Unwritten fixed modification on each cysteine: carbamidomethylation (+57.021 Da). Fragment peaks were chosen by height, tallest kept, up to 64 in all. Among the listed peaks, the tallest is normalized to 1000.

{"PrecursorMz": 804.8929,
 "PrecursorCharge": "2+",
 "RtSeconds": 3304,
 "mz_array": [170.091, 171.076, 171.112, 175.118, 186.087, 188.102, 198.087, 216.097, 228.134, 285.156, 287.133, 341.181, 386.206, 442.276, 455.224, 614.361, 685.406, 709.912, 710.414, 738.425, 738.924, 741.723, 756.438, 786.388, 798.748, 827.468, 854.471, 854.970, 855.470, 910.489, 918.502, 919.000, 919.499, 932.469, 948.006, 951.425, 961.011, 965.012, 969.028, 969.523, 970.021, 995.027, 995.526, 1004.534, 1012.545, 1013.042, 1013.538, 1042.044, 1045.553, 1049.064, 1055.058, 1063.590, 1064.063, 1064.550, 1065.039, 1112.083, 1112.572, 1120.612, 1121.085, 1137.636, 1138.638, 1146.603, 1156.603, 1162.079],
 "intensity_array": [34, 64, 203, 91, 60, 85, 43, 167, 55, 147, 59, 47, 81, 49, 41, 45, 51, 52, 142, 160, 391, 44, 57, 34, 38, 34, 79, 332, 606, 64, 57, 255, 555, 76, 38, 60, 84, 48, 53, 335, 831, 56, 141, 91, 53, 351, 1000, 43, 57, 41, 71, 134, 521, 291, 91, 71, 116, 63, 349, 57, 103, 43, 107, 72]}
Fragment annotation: y8+ (932.469), y9+ (1045.553), y10+ (1146.603), y7-H2O+ (786.388)
Top candidate: MTETTIQEEQASIK
Probability correct: 60%
Other candidates: none
Observed mass: 1607.771 Da

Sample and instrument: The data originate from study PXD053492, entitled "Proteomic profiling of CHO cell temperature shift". Taxonomy: Cricetulus griseus. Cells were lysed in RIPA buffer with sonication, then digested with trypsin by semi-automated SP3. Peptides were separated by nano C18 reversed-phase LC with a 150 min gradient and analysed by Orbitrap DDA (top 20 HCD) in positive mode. The digestion used trypsin. Data were collected with HCD fragmentation on Orbitrap Eclipse.